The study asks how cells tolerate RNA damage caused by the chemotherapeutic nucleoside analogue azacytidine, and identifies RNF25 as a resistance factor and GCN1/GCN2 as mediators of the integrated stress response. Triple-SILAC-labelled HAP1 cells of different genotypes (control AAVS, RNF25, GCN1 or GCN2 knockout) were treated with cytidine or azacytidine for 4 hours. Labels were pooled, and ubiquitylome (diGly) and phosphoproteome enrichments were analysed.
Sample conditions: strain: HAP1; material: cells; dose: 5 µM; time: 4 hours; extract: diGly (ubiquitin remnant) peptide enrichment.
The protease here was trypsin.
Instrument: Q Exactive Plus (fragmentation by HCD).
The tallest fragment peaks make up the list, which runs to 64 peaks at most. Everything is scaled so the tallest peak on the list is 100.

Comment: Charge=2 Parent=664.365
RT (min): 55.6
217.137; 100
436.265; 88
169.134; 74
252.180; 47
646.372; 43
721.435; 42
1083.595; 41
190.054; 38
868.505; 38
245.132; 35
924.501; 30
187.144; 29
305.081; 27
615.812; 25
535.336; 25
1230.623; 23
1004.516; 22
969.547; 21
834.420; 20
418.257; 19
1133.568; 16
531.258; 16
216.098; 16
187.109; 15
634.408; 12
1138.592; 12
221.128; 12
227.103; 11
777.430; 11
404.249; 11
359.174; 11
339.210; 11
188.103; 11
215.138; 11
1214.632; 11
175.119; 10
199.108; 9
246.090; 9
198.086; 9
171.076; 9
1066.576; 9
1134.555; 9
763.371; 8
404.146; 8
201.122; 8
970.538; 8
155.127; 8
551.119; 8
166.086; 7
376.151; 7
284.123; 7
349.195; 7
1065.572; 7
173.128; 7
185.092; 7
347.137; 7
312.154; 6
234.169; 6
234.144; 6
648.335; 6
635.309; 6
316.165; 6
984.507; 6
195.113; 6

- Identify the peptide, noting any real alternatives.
  IMNTFSVVPSPK(+8) [confident]

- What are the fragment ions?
  155.127 (y1), 185.092 (internal-PS), 187.109 (internal-SV), 188.103 (internal-NT-CO), 198.086 (internal-NT-H2O), 216.098 (internal-NT), 217.137 (a2), 234.169 (y2-H2O), 245.132 (b2), 246.090 (internal-MN), 252.180 (y2), 339.210 (y3), 347.137 (internal-MNT), 359.174 (b3), 418.257 (y4-H2O), 436.265 (y4), 535.336 (y5), 634.408 (y6), 721.435 (y7), 868.505 (y8), 969.547 (y9), 1065.572 (y10-H2O), 1066.576 (y10-NH3), 1083.595 (y10), 1214.632 (y11)

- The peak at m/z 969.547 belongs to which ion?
  The peak at m/z 969.547 comes from y9, that is, the last 9 residues (TFSVVPSPK), charge 1+.